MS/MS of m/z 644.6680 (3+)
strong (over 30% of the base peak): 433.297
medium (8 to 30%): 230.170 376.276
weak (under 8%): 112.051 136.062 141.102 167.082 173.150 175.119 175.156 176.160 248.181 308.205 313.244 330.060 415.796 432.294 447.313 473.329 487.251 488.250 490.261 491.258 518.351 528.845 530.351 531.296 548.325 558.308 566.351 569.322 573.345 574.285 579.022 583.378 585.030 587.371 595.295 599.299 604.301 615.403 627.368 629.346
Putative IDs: no reliable match
Observed mass: 1930.982 Da

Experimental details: The sample analysed here came from Homo sapiens. Sample details: strain: MCF-7; material: cells; mixed conditions: estrogen; estrogen plus rapamycin. Instrument = Q Exactive.